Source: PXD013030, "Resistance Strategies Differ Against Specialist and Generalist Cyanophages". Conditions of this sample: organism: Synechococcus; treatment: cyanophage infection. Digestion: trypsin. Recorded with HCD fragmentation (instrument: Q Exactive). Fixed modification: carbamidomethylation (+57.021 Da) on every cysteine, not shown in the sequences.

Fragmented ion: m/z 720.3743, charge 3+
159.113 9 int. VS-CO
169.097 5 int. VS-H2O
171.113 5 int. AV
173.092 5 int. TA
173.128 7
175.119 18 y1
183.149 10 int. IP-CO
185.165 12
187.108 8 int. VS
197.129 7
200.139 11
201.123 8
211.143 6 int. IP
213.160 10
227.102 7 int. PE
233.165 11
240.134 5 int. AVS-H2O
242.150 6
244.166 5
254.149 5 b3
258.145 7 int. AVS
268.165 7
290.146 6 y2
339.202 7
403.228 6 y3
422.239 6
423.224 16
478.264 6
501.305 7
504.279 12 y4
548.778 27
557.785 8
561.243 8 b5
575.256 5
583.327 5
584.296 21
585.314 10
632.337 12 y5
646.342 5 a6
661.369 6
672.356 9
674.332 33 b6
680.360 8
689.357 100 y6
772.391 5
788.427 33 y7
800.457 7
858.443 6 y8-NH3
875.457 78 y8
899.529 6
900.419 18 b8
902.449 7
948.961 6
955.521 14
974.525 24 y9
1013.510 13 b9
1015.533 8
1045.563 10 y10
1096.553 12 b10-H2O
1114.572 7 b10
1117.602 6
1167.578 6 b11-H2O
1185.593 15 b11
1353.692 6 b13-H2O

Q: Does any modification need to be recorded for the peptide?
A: Negative.

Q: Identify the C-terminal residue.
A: The residue is arginine (R).

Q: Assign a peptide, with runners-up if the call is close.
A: VGPFCIPELTAVSVGQTLDR [0.99]

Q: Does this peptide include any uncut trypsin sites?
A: There are none.